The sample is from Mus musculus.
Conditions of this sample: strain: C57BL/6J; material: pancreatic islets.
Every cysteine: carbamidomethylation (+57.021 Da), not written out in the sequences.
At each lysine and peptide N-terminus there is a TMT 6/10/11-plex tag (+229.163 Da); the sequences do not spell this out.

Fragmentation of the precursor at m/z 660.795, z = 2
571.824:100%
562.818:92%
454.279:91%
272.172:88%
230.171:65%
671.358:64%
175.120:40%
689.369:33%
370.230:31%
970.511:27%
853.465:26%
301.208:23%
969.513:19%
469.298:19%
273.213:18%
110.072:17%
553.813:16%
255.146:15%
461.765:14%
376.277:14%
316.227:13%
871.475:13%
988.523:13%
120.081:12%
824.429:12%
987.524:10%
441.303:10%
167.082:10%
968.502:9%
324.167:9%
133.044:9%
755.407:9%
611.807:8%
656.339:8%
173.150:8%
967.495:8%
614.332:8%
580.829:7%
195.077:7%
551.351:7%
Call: AS(ph)VSDLS(ph)PR - 99%
Molecular formula: C46[13C]4H88N13[15N]O23P2
Monoisotopic mass: 1319.5727 Da
Residues whose order the peaks leave open: S2-S7
Peak assignments: 175.12 [y(1)], 230.17 [cleaved tag], 255.15 [y(2)-NH3], 272.17 [y(2)], 273.21 [a(1)], 301.21 [b(1)], 370.23 [b(2)-H3PO4], 454.28 [y(4)-H3PO4], 469.30 [b(3)-H3PO4], 611.81 [parent-H3PO4++], 656.34 [y(6)-H3PO4], 671.36 [b(5)-H3PO4], 755.41 [y(7)-H3PO4]